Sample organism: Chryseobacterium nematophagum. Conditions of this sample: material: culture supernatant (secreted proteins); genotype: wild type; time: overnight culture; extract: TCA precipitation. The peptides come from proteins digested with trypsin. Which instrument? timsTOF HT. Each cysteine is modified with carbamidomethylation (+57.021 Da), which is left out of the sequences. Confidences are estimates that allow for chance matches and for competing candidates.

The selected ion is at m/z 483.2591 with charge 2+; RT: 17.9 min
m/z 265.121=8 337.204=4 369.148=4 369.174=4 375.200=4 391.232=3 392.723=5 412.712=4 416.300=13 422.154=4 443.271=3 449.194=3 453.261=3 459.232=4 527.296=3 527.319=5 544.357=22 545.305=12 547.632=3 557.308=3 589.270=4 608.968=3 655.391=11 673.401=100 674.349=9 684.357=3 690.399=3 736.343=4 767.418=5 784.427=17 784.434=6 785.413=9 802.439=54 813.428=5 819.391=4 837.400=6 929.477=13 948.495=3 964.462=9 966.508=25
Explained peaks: 416.300 -> y3 | 544.357 -> y4 | 673.401 -> y5 | 337.204 -> y5++ | 802.439 -> y6 | 422.154 -> b3 | 819.391 -> b6 | 655.391 -> y5-H2O | 784.434 -> y6-H2O | 785.413 -> y6-NH3 | 392.723 -> y6-H2O++ | 265.121 -> a2 | 527.296 -> int(EQLR)
Putative peptide: YEEQLRK (confidence 0.99)
Modifications: none | Precursor mass error: +6.1 ppm | Backbone bonds with an ion: 5 of 6 | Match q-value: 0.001 | Measured neutral mass: 964.504 Da